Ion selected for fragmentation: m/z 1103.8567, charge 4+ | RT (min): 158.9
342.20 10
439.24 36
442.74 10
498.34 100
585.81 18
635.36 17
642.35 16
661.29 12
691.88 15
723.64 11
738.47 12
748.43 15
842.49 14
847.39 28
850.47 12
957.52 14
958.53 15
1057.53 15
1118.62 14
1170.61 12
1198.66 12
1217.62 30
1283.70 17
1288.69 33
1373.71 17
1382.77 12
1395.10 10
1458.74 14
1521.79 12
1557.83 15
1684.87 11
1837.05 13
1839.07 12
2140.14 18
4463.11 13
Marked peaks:
  498.34 y4
  842.49 y7 +C[+57.0215]AL
  957.52 y8 +D
  1198.66 y10 +LQ
  1458.74 y12 +ME
  1288.69 y23 2+
  847.39 b8
  1057.53 b10 +PI
  1170.61 b11 +I
  585.81 b11 2+
  1283.70 b12 +L
  642.35 b12 2+
  1382.77 b13 +V
  691.88 b13 2+
  748.43 b14 2+ +L
  1837.05 b17 +LDI
  342.20 int. LLD
  439.24 int. IPPM
  635.36 int. PPMLPV
  958.53 y8 13C
What it could be: {"GDVFGKDQPIILVLLDIPPMLPVLDGVVMELQDC[+57.0215]ALPLLR": 0.90}
Precursor error: +0.1 ppm | Explained intensity: 67% | Bond coverage: 12 of 39 | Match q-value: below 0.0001 | Source protein: Malate dehydrogenase (LOC127355049, A0A8C4GJ15) | Observed mass: 4411.398 Da | Residues whose order the peaks leave open: G1-Q8, P9-I10, L15-I17, P18-V28, M29-E30, L31-Q32, C34-L36, P37-R40

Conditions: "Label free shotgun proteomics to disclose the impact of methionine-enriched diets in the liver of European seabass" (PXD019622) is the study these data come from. Derived from Dicentrarchus labrax. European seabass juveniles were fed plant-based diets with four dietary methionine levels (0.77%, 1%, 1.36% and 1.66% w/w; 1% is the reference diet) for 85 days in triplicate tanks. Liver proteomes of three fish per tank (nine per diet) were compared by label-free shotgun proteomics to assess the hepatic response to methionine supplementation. The sample: material: liver; time: 85 days of feeding. The digest was prepared with trypsin. Tandem mass spectra were obtained on Q Exactive.